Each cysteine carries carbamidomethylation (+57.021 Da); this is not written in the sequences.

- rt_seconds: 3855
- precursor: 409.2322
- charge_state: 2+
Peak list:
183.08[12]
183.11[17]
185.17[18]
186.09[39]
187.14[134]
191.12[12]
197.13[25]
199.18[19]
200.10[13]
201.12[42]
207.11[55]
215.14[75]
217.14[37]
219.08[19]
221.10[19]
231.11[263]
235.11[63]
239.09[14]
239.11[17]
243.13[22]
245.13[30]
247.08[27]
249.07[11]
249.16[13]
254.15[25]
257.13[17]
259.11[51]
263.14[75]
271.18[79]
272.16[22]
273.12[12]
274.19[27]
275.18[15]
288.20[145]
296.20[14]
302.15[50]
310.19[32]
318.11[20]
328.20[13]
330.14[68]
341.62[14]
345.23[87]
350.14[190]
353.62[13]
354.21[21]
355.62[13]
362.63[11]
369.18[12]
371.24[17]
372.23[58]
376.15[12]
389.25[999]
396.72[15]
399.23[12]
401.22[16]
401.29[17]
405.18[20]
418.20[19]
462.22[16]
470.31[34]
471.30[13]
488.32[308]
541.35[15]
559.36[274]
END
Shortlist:
* [Gln->pyro-Glu]-QFAVTLR: 99%
Formula: C38H60N10O10 | Error: +0.6 ppm | Explained intensity: 70% | Bonds covered: 4 of 6 | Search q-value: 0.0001 | Precursor neutral mass: 816.450 Da
Annotated peaks: 183.11 int VT-H2O; 187.14 int TL-CO; 197.13 int TL-H2O; 201.12 int VT; 215.14 int TL; 231.11 a2; 254.15 int AVT-H2O; 259.11 b2; 271.18 y2-NH3; 272.16 int AVT; 288.20 y2; 302.15 a3; 330.14 b3; 371.24 y3-H2O; 372.23 y3-NH3; 389.25 y3; 470.31 y4-H2O; 471.30 y4-NH3; 488.32 y4; 541.35 y5-H2O; 559.36 y5

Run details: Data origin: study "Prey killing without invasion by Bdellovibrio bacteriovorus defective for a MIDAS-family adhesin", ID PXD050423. Recorded for this sample: organism: Escherichia coli prey with Bdellovibrio bacteriovorus predator; strain: B. bacteriovorus HD100 Δbd0875 on E. coli S17-1; material: empty bdelloplasts enriched by Percoll gradient; genotype: predator deletion of bd0875 (MIDAS adhesin). Digestion protease: trypsin. Recorded with HCD fragmentation (instrument: Q Exactive).